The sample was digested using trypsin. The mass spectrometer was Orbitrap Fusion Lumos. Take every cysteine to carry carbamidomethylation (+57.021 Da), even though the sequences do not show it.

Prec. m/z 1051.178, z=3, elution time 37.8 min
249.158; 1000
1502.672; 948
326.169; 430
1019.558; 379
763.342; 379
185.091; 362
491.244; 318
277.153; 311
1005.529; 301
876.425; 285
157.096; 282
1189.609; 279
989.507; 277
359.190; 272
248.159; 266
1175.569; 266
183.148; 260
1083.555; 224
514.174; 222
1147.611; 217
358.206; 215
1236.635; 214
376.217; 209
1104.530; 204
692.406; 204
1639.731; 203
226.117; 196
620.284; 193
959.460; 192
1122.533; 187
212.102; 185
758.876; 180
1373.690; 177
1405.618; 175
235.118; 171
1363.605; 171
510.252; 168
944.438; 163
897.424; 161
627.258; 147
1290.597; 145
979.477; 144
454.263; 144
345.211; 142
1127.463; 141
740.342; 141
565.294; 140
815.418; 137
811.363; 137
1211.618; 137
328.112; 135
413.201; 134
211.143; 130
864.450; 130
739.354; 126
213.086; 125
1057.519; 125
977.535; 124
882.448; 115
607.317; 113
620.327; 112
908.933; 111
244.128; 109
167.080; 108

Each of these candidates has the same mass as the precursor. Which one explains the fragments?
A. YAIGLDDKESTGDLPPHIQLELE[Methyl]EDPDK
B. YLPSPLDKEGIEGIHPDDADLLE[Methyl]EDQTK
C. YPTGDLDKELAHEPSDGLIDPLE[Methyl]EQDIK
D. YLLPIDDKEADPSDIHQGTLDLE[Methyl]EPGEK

Best fit: B
How many b and y ions does each candidate match? 1 for A, 15 for B, 1 for C and 2 for D.

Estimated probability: 0.85
Peak identities: 248.159 -> y2 | 376.217 -> y3 | 491.244 -> y4 | 620.284 -> y5 | 763.342 -> y6 | 876.425 -> y7 | 989.507 -> y8 | 1104.530 -> y9 | 1175.569 -> y10 | 1290.597 -> y11 | 1405.618 -> y12 | 1502.672 -> y13 | 1639.731 -> y14 | 277.153 -> b2 | 607.317 -> b11++ | 358.206 -> y3-H2O | 359.190 -> y3-NH3 | 811.363 -> y14-H2O++ | 249.158 -> a2 | 157.096 -> internal PS-CO | 167.080 -> internal PS-H2O | 183.148 -> internal LP-CO | 185.091 -> internal PS | 211.143 -> internal LP | 213.086 -> internal PD | 235.118 -> internal HP | 244.128 -> internal DK | 326.169 -> internal PLD | 328.112 -> internal PDD | 413.201 -> internal SPLD | 454.263 -> internal PLDK | 510.252 -> internal PSPLD | 514.174 -> internal PDDAD | 627.258 -> internal PDDADL